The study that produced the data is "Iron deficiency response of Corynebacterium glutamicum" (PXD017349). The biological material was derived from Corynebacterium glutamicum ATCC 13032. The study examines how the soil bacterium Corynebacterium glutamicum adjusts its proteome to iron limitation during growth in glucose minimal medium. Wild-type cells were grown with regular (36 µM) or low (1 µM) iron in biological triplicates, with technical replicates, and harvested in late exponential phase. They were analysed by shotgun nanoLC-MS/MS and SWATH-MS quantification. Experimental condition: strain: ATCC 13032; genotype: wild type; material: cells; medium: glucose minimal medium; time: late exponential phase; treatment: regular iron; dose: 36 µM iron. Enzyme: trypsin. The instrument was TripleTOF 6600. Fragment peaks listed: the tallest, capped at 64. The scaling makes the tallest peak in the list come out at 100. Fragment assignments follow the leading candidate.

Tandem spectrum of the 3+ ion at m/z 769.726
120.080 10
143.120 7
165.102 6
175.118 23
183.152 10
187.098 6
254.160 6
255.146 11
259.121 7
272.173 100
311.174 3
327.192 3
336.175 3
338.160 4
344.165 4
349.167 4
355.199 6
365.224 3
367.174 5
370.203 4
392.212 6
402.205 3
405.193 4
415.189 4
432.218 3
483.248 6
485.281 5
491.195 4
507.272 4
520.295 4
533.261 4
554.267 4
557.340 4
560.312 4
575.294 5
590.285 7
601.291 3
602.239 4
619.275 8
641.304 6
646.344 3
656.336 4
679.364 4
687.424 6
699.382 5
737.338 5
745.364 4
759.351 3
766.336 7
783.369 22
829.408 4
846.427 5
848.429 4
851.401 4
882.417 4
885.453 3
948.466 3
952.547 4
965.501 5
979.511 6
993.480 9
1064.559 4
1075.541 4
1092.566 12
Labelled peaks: {"y2": 272.17, "y1": 175.12, "b10": 1092.57, "y2-NH3": 255.15, "imm F": 120.08, "b9": 993.48, "b7-NH3": 766.34, "y2-H2O": 254.16, "y8": 846.43, "a9": 965.50, "a10": 1064.56, "y7": 745.36, "b10-NH3": 1075.54, "y8-NH3^2": 415.19}
Sequence: FQQAGHNPIVLAGGATGMIGDPR (very likely)
Modifications: none
Elemental formula: C100H159N31O30S
Explained intensity: 45%
Backbone bonds with an ion: 6 of 22
Protein: Tyrosine--tRNA ligase (tyrS, Q8NQM8)
Protein positions: 57-79
Protein's organism: Corynebacterium glutamicum
Measured neutral mass: 2306.156 Da
Order not shown by the fragments: F1-I9, L11-A15, G17-D21